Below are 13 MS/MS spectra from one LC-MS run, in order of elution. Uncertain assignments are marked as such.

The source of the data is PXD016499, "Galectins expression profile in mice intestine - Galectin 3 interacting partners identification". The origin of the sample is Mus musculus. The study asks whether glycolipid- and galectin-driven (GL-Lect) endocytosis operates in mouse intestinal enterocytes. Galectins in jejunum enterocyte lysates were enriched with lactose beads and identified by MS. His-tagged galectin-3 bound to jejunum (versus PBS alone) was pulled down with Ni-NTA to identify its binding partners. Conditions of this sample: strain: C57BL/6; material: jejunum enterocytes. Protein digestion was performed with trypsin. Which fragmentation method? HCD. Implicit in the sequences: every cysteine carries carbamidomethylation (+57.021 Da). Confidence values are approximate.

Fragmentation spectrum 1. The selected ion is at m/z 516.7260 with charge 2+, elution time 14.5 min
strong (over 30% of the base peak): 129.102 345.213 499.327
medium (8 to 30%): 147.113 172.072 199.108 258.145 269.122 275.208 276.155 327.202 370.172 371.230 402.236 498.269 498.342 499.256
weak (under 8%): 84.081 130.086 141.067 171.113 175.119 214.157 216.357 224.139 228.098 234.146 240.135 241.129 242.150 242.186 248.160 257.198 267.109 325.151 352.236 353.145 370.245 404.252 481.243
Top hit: no peptide assigned

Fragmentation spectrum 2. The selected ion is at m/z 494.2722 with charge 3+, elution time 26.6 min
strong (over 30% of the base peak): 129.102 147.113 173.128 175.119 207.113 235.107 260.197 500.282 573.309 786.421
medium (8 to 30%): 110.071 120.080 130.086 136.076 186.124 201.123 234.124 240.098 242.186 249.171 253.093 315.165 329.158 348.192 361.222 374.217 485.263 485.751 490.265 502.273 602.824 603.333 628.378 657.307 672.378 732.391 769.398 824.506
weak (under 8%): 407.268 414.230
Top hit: [Delta:H(2)C(2)]-IHHDQPVKPLDR
P(correct): 0.65
Alternative assignments: none close
Annotation: 500.282 = y4 | 175.119 = y1 | 110.071 = imm H | 602.824 = y10^2 | 249.171 = a2 | 657.307 = b5 | 628.378 = y5 | 329.158 = b5^2 | 824.506 = y7 | 414.230 = b3

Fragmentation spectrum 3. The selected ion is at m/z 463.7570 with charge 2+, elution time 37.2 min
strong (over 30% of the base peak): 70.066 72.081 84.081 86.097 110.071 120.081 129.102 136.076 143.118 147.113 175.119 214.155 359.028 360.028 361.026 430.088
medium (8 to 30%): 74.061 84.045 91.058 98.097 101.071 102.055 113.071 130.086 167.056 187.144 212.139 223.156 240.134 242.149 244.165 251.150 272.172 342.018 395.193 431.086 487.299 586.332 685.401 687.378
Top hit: [Delta:H(2)C(2)]-VNAELQAR
P(correct): 0.30
Alternative assignments: none close
Annotation: 86.097 = imm L/I | 175.119 = y1 | 72.081 = imm V | 98.097 = a1 | 240.134 = b2 | 102.055 = imm E | 487.299 = y4 | 84.045 = imm E-H2O | 212.139 = a2 | 687.378 = y6 | 101.071 = imm Q

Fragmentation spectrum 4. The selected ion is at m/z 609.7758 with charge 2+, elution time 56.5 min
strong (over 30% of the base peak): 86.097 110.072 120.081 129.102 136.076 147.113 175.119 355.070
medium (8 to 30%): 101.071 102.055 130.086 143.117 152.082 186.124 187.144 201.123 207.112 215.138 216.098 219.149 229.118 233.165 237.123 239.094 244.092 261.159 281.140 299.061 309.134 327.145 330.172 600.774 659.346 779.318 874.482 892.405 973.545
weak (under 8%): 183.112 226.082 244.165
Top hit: [Acetyl]-HFILDECDK
P(correct): 0.35
Alternative assignments: none close
Annotation: 129.102 = y1-H2O | 86.097 = imm L/I | 120.081 = imm F | 110.072 = imm H | 147.113 = y1 | 233.165 = int FI-CO | 152.082 = a1 | 130.086 = y1-NH3 | 201.123 = int LD-CO | 102.055 = imm E | 327.145 = b2 | 600.774 = p-H2O^2 | 309.134 = b2-H2O | 892.405 = y7 | 261.159 = int FI | 229.118 = int LD | 779.318 = y6

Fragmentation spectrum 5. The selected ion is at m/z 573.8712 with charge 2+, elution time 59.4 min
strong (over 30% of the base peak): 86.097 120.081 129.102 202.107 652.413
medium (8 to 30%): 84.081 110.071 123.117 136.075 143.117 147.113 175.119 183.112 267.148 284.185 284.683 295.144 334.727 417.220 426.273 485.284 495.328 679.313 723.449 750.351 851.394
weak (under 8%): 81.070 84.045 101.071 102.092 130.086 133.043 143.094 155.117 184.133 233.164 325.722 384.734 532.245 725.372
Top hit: [Delta:H(2)C(2)]-VGLKAPGIIPR
P(correct): 0.80
Alternative assignments: none close
Annotation: 86.097 = imm L/I | 652.413 = y6 | 723.449 = y7 | 183.112 = b2 | 84.081 = imm K-NH3 | 495.328 = b5 | 175.119 = y1 | 426.273 = y8^2 | 155.117 = a2

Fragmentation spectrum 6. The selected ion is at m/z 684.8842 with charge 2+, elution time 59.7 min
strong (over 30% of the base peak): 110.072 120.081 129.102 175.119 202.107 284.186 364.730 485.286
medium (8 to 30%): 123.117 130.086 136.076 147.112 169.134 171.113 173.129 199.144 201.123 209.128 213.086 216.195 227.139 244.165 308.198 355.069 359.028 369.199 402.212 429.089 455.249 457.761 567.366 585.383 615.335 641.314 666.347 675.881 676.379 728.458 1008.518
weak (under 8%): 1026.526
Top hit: [Delta:H(2)C(2)]-LSVEADINGLRR
P(correct): 0.40
Alternative assignments: none close
Annotation: 175.119 = y1 | 364.730 = y6^2 | 227.139 = b2 | 676.379 = p-H2O^2 13C | 641.314 = b6 | 457.761 = y8^2 | 675.881 = p-H2O^2 | 199.144 = a2 | 209.128 = b2-H2O | 728.458 = y6 | 615.335 = y11^2 | 455.249 = b4 | 308.198 = b3-H2O | 1026.526 = y9-NH3

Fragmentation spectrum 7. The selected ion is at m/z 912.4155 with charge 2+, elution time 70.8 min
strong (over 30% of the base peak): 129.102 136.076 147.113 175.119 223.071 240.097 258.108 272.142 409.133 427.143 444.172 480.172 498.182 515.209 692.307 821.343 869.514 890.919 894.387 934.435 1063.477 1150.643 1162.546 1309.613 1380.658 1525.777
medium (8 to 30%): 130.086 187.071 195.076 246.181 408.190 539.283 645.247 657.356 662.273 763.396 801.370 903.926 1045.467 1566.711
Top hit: [Acetyl]-QSGEAFVELESEDDVK
P(correct): 0.80
Alternative assignments: none close
Annotation: 1063.477 = y9 | 1162.546 = y10 | 1309.613 = y11 | 934.435 = y8 | 498.182 = b5-NH3 | 692.307 = y6 | 515.209 = b5 | 444.172 = b4 | 1380.658 = y12 | 240.097 = b2-H2O | 129.102 = y1-H2O | 427.143 = b4-NH3 | 258.108 = b2 | 147.113 = y1 | 246.181 = y2 | 1566.711 = y14 | 662.273 = b6 | 1045.467 = y9-H2O | 187.071 = int GE | 130.086 = y1-NH3 | 645.247 = b6-NH3

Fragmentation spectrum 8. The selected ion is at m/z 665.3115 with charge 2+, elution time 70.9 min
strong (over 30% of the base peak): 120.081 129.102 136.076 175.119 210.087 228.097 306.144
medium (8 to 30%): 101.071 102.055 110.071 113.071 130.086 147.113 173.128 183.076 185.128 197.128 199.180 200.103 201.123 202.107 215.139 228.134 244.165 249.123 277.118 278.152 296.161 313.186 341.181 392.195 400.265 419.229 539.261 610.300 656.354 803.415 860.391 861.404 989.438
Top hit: [Delta:H(2)C(2)]-NSLESYAFNMK
P(correct): 0.90
Alternative assignments: none close
Modified residues: an acetaldehyde adduct on the N-terminus
Mass error: +1.0 ppm
Cleavages seen: 8 of 10
Taxon: Mus musculus
Annotation: 120.081 = imm F | 228.097 = b2 | 136.076 = imm Y | 210.087 = b2-H2O | 129.102 = y1-H2O | 200.103 = a2 | 147.113 = y1 | 201.123 = int SL | 989.438 = y8 | 392.195 = y3 | 860.391 = y7 | 539.261 = y4 | 130.086 = y1-NH3 | 173.128 = int SL-CO | 313.186 = a3 | 610.300 = y5 | 278.152 = y2 | 113.071 = a1 | 102.055 = imm E | 341.181 = b3

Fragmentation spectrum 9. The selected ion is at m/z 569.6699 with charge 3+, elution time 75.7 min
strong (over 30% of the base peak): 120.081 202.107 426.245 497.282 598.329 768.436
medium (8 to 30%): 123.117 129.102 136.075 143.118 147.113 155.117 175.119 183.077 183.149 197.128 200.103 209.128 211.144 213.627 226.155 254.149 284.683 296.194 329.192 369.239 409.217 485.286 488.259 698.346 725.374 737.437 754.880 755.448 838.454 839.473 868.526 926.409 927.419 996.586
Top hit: [Delta:H(2)C(2)]-AKPVVSFIAGITAPPGR
P(correct): 0.80
Alternative assignments: none close
Annotation: 426.245 = y4 | 598.329 = y6 | 120.081 = imm F | 497.282 = y5 | 768.436 = y8 | 175.119 = y1 | 839.473 = y9 | 996.586 = b10 | 755.448 = b7 | 409.217 = y4-NH3 | 209.128 = b2-NH3 | 329.192 = y3 | 213.627 = y4^2 | 197.128 = int PV | 226.155 = b2 | 737.437 = b7-H2O | 868.526 = b8 | 296.194 = int PVV

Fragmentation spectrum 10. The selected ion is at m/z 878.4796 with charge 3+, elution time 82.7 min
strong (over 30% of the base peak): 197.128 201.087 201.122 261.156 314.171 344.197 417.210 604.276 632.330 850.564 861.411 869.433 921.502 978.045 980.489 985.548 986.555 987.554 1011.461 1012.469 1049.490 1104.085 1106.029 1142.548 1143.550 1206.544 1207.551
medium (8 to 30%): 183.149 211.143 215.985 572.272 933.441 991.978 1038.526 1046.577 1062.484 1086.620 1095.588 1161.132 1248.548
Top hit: AEIIN[Deamidated]HLADLLTDQREEILLANK
P(correct): 0.85
Alternative assignments: none close
Modified residues: deamidation on N5
Mass error: +3.7 ppm
Cleavages seen: 8 of 22
Taxon: Mus musculus
Annotation: 1104.085 = y19^2 | 201.087 = b2 | 314.171 = b3 | 978.045 = y17^2 | 261.156 = y2 | 921.502 = y16^2 | 1046.577 = y18^2 | 1038.526 = b18^2

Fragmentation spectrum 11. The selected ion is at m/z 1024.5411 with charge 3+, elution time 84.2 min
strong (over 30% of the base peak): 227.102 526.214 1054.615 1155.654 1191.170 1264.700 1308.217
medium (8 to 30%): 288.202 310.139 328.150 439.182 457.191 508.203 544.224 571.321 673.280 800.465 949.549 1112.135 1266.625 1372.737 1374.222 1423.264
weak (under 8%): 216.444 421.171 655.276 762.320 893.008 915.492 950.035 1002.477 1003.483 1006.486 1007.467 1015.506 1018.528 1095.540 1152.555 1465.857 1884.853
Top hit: [Delta:H(2)C(2)]-EATESFASDPILYRPVAVALDTKGPEIR
P(correct): 0.90
Alternative assignments: none close
Modified residues: an acetaldehyde adduct on the N-terminus
Mass error: +1.3 ppm
Cleavages seen: 15 of 27
Taxon: Mus musculus
Annotation: 1054.615 = y19^2 | 1191.170 = y22^2 | 1308.217 = y24^2 | 1155.654 = y21^2 | 1264.700 = y23^2 | 526.214 = b5-H2O | 227.102 = b2 | 328.150 = b3 | 1423.264 = y26^2 | 1372.737 = y25^2 | 673.280 = b6-H2O | 439.182 = b4-H2O | 457.191 = b4 | 800.465 = y7 | 544.224 = b5 | 1112.135 = y20^2 | 310.139 = b3-H2O | 949.549 = y17^2 | 288.202 = y2 | 571.321 = y5 | 893.008 = y16^2 | 1018.528 = p-H2O^3 | 421.171 = int FASD | 915.492 = y8 | 1465.857 = y14

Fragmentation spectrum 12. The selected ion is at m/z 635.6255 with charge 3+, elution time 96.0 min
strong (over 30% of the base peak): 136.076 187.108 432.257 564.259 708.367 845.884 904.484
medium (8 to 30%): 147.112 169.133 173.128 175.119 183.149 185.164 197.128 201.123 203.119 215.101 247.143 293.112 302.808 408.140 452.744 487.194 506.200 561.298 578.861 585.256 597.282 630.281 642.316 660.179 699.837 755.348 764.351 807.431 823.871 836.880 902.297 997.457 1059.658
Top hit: DVYEDELVPVFETVGR plus a calcium ion in place of two protons (+37.947 Da), site not determined
P(correct): 0.90
Alternative assignments: none close
Taxon: Mus musculus
Annotation: 187.108 = a2 | 136.076 = imm Y | 845.884 = y14^2 | 708.367 = y6 | 904.484 = y8 | 564.259 = y14^3 | 432.257 = y4 | 175.119 = y1 | 561.298 = y5 | 169.133 = int VP-CO | 699.837 = y12^2 | 764.351 = y13^2 | 597.282 = y15^3 | 197.128 = int VP | 247.143 = int VF | 836.880 = y14-H2O^2 | 215.101 = b2 | 173.128 = int TV-CO | 807.431 = y7 | 201.123 = int TV | 408.140 = int YED | 755.348 = y13-H2O^2 | 452.744 = y8^2 | 902.297 = b7 | 642.316 = y11^2 | 293.112 = int YE

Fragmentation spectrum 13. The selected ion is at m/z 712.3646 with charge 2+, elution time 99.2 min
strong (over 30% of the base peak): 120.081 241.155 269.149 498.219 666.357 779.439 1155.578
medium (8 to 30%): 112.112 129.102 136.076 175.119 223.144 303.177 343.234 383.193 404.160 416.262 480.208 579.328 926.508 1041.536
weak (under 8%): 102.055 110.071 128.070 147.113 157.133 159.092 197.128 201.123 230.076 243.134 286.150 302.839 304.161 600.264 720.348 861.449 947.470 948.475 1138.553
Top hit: [Delta:H(2)C(2)]-ELNDFISYLQR
P(correct): 0.90
Alternative assignments: none close
Modified residues: an acetaldehyde adduct on the N-terminus
Mass error: +0.2 ppm
Cleavages seen: 9 of 10
Taxon: Mus musculus
Annotation: 241.155 = a2 | 666.357 = y5 | 120.081 = imm F | 1155.578 = y9 | 779.439 = y6 | 498.219 = b4 | 269.149 = b2 | 175.119 = y1 | 926.508 = y7 | 1041.536 = y8 | 136.076 = imm Y | 383.193 = b3 | 579.328 = y4 | 303.177 = y2 | 416.262 = y3 | 480.208 = b4-H2O | 1138.553 = y9-NH3 | 201.123 = int IS | 128.070 = a1 | 230.076 = int ND | 286.150 = y2-NH3 | 102.055 = imm E